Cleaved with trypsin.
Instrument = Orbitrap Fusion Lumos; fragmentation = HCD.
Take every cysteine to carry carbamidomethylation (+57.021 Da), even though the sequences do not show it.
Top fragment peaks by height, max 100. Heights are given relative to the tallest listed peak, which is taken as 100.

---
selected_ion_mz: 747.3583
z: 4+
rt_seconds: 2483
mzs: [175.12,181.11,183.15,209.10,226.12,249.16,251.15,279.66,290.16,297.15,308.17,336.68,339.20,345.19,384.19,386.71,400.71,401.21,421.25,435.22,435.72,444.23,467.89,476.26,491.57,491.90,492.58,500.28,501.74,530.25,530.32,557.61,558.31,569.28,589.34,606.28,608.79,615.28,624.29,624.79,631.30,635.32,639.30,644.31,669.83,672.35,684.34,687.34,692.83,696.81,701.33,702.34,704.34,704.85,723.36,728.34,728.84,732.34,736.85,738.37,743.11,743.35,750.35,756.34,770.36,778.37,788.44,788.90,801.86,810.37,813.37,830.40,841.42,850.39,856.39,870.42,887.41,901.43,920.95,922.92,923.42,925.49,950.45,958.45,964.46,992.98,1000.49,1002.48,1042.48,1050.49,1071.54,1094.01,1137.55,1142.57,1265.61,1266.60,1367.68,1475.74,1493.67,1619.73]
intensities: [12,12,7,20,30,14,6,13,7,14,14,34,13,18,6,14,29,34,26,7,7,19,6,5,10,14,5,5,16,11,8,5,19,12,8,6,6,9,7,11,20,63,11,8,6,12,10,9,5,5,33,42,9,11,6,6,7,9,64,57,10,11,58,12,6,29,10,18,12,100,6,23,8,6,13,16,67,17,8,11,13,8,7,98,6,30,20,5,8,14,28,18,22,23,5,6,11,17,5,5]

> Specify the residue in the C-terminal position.
Arginine (R)

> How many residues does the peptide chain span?
Peptide length = 28 residues.

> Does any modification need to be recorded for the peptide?
Yes. The peptide carries the following: oxidation on M11 and oxidation on M15.

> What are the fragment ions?
y1	175.12
y3	401.21
y4	530.25
y5	631.30
y6	702.34
y7	830.40
y8	901.43
y9	958.45
y10	1071.54
y11	1142.57
y13	1367.68
y13++	684.34
b7	788.44
b8	925.49
b11++	608.79
b12++	644.31
b13++	701.33
b13+++	467.89
b14++	736.85
b14+++	491.57
b15	1619.73
b15++	810.37
b17++	922.92
b18+++	639.30
y3-NH3	384.19
y7-NH3	813.37
b13-NH3++	692.83
b14-NH3++	728.34
b15-NH3++	801.86
prec-NH3++++	743.11
int. PQ	226.12
int. PQA	297.15
b14+++ isotope	491.90
b14-NH3++ isotope	728.84
prec-NH3++++ isotope	743.35
b17++ isotope	923.42

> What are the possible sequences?
* RLLGSFNHGSM[Oxidation]ANAM[Oxidation]PQALGAQATEPER (99%)

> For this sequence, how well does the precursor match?
The theoretical m/z is 747.3619, which gives an error of -4.8 ppm.

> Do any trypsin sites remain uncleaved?
missed=1; after R1.

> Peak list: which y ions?
y1, y3, y4, y5, y6, y7, y8, y9, y10, y11 and y13.

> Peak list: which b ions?
b7, b8, b11, b12, b13, b14, b15, b17 and b18.